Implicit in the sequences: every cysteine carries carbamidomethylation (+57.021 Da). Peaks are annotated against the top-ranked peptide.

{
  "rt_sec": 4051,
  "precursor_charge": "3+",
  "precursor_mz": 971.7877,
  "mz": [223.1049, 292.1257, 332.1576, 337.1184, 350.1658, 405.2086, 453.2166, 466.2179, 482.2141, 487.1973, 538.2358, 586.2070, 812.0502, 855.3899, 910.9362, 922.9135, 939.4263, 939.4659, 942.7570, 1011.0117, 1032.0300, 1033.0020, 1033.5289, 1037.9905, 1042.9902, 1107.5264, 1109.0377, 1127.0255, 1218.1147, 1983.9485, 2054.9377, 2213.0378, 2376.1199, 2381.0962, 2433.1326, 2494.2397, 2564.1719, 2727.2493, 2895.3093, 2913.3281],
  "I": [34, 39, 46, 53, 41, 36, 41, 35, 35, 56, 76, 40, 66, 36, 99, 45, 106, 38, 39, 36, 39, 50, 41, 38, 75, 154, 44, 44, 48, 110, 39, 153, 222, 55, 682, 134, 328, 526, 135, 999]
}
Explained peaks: 910.9362 is y15^2; 1983.9485 is y16; 1042.9902 is y17^2; 2213.0378 is y18; 2376.1199 is y19; 2433.1326 is y20; 2564.1719 is y21; 855.3899 is y21^3; 2727.2493 is y22; 350.1658 is b3; 538.2358 is b5; 1033.5289 is y9-H2O; 332.1576 is b3-H2O; 922.9135 is b15-H2O^2; 2913.3281 is precursor
Hits:
1. VSYMGYQTYYEEYKGLTENKDFGK (90%)
Modified residues: none | Formula: C133H189N29O43S | Intensity explained: 71% | Protein match: Outer membrane receptor proteins, mostly Fe transport (SAMN05444388_113112, A0A1M5UEQ7) | Location: 81-104 | Protein's organism: Flavobacterium johnsoniae | Order taken from the database: V1-S2, Y10-K24

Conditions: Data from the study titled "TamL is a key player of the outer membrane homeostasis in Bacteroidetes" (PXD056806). The sample comes from Flavobacterium johnsoniae. Recorded for this sample: medium: CYE medium. Enzymatic digestion was performed using trypsin. The spectra were recorded on timsTOF Pro.